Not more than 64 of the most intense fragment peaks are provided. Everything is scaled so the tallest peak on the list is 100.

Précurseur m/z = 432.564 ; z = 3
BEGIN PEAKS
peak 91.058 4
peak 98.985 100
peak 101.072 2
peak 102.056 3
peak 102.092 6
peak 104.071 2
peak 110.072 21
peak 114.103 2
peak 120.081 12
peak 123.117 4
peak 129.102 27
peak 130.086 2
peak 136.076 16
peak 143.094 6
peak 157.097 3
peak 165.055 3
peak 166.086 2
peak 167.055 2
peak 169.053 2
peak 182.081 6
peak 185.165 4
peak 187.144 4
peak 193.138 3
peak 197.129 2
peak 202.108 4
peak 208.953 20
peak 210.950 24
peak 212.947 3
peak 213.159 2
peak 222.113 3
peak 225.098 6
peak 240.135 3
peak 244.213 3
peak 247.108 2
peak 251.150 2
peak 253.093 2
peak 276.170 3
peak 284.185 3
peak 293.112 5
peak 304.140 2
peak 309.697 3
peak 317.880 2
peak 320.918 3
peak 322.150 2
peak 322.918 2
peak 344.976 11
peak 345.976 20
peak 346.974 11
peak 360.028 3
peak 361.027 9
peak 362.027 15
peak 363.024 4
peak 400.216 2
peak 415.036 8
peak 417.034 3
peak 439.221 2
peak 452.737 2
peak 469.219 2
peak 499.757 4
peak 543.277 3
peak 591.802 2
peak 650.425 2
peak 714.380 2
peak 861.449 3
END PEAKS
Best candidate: LPSHFKFKEY (confident, 99%)
PTMs: none
Molecular formula: C64H90N14O15
Share of listed intensity explained: 18%
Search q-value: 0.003
From protein: Phosphatidylinositol 5-phosphate 4-kinase type-2 gamma (PIP4K2C, Q8TBX8)
Position in protein: 94-103
Taxon: Homo sapiens
Neutral mass: 1294.670 Da
Order taken from the database: K6-F7, K8-E9
Explained peaks:
182.08	y1
439.22	y3
714.38	y5
861.45	y6
499.76	y7++
543.28	y8++
591.80	y9++
293.11	y2-H2O
102.06	E immonium
110.07	H immonium
120.08	F immonium
136.08	Y immonium

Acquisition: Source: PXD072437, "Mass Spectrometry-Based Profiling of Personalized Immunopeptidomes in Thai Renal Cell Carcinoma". Sample from Homo sapiens. Recorded for this sample: material: kidney tumour tissue; clinical group: renal cell carcinoma; extract: HLA class I immunopeptides (W6/32 immunoprecipitation); fraction: 2. Prep note: protease digestion skipped. Instrument for these spectra: Q Exactive HF.